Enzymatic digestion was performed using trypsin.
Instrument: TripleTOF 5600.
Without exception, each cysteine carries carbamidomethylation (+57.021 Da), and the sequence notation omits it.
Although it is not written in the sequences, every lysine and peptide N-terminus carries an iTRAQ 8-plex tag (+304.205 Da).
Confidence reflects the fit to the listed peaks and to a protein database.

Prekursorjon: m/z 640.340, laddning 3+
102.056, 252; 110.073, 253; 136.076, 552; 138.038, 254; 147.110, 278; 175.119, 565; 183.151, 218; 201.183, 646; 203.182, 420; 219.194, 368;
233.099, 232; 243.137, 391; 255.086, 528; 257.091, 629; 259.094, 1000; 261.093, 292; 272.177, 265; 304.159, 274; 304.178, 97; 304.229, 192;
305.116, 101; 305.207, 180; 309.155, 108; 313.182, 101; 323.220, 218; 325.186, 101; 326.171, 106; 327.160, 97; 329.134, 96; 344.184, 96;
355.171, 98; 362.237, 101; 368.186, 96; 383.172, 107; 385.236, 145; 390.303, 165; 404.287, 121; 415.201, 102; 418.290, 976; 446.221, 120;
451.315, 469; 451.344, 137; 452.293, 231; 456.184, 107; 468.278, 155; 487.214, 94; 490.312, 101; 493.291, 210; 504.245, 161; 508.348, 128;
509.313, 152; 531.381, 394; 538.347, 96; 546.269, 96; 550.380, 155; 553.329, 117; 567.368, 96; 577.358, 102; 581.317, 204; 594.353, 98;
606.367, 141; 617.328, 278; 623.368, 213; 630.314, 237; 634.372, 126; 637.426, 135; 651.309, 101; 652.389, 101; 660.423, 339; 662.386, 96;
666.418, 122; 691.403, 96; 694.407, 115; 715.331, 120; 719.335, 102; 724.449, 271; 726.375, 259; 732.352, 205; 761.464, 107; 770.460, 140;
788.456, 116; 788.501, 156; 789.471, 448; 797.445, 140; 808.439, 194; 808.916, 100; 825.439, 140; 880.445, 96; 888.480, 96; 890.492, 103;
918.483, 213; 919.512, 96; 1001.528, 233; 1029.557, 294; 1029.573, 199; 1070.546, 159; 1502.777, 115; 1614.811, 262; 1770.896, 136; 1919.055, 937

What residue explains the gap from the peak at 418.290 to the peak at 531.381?
The gap amounts to 113.091; the matching residue is leucine or isoleucine (L/I) at residue mass 113.084.

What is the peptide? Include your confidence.
LLEEEIRDLAEER
Est. probability: 99%

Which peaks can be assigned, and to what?
102.06 [imm(E)], 175.12 [y1+], 304.16 [y2+], 390.30 [a1+], 415.20 [y3-H2O+], 418.29 [b1+], 487.21 [y4-NH3+], 504.25 [y4+], 531.38 [b2+], 594.35 [b7++], 617.33 [y5+], 630.31 [y10++], 660.42 [b3+], 715.33 [y6-NH3+], 732.35 [y6+], 789.47 [b4+], 808.44 [b11++], 1001.53 [y8+]

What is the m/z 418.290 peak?
The peak at m/z 418.290 is b1+: the first residue (L), charge 1+.

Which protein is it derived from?
S5 DRBM domain-containing protein (Ahy_A04g020076, A0A445DH39), residues 380 to 392 (shared; other genes: 1).

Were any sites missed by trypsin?
Yes: after R7 (1 in all).